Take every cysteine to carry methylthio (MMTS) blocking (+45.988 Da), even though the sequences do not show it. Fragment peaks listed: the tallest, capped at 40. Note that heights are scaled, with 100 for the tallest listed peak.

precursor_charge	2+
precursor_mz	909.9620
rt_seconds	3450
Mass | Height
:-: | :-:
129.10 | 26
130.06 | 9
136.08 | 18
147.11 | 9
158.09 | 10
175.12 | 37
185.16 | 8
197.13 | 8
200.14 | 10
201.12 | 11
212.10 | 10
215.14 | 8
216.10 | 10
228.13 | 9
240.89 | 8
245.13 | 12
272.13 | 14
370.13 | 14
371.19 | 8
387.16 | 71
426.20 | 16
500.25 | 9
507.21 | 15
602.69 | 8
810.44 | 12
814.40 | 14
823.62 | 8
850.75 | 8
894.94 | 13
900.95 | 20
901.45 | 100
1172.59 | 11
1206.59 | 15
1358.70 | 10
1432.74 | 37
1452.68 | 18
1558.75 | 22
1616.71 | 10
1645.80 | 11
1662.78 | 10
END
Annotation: 158.09 is y1-NH3; 175.12 is y1; 201.12 is internal LS; 216.10 is internal QS; 272.13 is b2; 370.13 is b3-NH3; 387.16 is b3; 500.25 is b4; 814.40 is b7; 900.95 is precursor-H2O 2+; 901.45 is precursor-NH3 2+; 1206.59 is y11; 1358.70 is b12; 1432.74 is y13; 1645.80 is y15-NH3; 1662.78 is y15
Rank 1: RDDLLSNWSSLAQSAR (0.99)
Formula: C76H123N25O27
Calculated monoisotopic mass: 1817.9020 Da
Precursor error: +4.1 ppm
Intensity explained: 58%
Cleavages seen: 8 of 15
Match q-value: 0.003
Taxon: Diaphorina citri
Order taken from the database: S6-N7, W8-A12, Q13-A15

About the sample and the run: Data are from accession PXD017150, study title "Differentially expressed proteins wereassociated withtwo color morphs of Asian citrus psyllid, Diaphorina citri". Material from Diaphorina citri was analysed. Digestion of the proteins employed trypsin. The peptides were measured on Q Exactive.